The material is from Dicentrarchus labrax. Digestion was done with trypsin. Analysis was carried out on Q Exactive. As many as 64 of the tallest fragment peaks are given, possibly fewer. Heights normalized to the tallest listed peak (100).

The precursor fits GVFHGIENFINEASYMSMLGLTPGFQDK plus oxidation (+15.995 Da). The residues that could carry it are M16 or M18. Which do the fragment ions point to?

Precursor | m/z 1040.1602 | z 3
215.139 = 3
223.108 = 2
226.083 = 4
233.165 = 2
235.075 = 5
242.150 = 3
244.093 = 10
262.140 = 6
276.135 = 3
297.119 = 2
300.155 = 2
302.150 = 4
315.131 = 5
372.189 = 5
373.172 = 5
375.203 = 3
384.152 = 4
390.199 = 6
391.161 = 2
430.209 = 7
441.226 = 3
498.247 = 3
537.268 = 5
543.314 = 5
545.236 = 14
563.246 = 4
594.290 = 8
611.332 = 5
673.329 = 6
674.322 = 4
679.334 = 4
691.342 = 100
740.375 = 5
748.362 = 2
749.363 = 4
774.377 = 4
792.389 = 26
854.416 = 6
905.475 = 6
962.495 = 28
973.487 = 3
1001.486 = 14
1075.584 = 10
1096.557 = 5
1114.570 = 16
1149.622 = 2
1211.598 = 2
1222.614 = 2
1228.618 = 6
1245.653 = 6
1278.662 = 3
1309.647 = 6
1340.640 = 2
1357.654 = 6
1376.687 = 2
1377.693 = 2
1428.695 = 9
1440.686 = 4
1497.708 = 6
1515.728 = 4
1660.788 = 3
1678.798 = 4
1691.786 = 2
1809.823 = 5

The site is M18: GVFHGIENFINEASYMSM[+15.9949]LGLTPGFQDK. The observation of y11 at 1222.614, y12 at 1309.647 and b16 at 1809.823 is consistent with M18 and inconsistent with M16.

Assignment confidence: 99%
Annotation: 262.140 (y2) | 390.199 (y3) | 537.268 (y4) | 594.290 (y5) | 691.342 (y6) | 792.389 (y7) | 905.475 (y8) | 962.495 (y9) | 1075.584 (y10) | 1222.614 (y11) | 1309.647 (y12) | 1440.686 (y13) | 441.226 (b4) | 498.247 (b5) | 611.332 (b6) | 740.375 (b7) | 854.416 (b8) | 1001.486 (b9) | 1114.570 (b10) | 1228.618 (b11) | 1357.654 (b12) | 679.334 (b12^2) | 1428.695 (b13) | 1515.728 (b14) | 1678.798 (b15) | 1809.823 (b16) | 372.189 (y3-18) | 373.172 (y3-17) | 673.329 (y6-18) | 674.322 (y6-17) | 774.377 (y7-18) | 1245.653 (y12-64) | 1376.687 (y13-64) | 1096.557 (b10-18) | 1211.598 (b11-17) | 1340.640 (b12-17) | 1497.708 (b14-18) | 749.363 (b14-18^2) | 1660.788 (b15-18) | 973.487 (a9) | 215.139 (internal LT) | 226.083 (internal EN-18) | 235.075 (internal SM[+15.9949]) | 244.093 (internal EN) | 276.135 (internal FQ) | 297.119 (internal NEA-18) | 300.155 (internal GIE) | 302.150 (internal PGF) | 315.131 (internal NEA) | 375.203 (internal NFI) | 391.161 (internal ENF) | 430.209 (internal PGFQ) | 545.236 (internal PGFQD) | 1377.693 (y13-64 isotope)